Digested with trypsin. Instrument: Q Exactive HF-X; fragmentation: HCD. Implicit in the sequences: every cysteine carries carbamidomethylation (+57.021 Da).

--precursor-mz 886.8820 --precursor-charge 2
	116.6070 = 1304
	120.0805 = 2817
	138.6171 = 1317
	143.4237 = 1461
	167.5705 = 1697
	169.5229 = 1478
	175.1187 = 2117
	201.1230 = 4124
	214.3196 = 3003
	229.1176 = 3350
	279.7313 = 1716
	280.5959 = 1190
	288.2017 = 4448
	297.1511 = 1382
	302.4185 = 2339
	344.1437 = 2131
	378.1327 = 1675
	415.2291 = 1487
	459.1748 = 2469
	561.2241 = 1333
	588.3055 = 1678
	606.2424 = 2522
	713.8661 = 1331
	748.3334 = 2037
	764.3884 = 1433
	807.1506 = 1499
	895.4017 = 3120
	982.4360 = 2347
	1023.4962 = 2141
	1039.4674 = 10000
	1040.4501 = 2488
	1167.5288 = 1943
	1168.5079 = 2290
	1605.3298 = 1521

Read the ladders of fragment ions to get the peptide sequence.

Precursor m/z 886.8820, charge 2+, neutral mass 1771.749 Da.

Stepping through the y ions from the C-terminus, beginning from water plus a proton (19.018):
y1 175.1187: +156.1009 = R
y2 288.2017: +113.0830 = L/I
y(n) 588.3055: +300.1038 = possibly H + Y, or N + W
y(n) 748.3334: +160.0279 = C(+57.02)
y(n) 895.4017: +147.0683 = F
y(n) 982.4360: +87.0343 = S
y(n) 1039.4674: +57.0314 = G
y(n) 1167.5288: +128.0614 = Q
What remains between the final y ion and the whole peptide (MH+)? 605.23 = a stretch of undetermined residues

b-ion ladder, read starting at the N-terminus, from a single proton (1.007):
b2 229.1176: +228.1103 = possibly D + L/I, or E + V, or M + P
b3 344.1437: +115.0261 = D
b4 459.1748: +115.0311 = D
b5 606.2424: +147.0676 = F

That gives [gap 228.1103]DDFQGSFC[gap 300.1038]LR; these steps do not settle the rest. Read L as L or I.

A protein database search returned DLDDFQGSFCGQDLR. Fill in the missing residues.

- DL: calculated 228.111, observed 228.1103
- GQD: calculated 300.107, observed 300.1038
Peptide mass: 1771.747 Da (calculated).

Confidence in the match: 99%
Ion assignments: y9 1039.4674; y2 288.2017; a2 201.1230; b2 229.1176; y7 895.4017; immonium F 120.0805; b5 606.2424; b4 459.1748; y8 982.4360; b3 344.1437; y1 175.1187; y6 748.3334; y10 1167.5288; y5 588.3055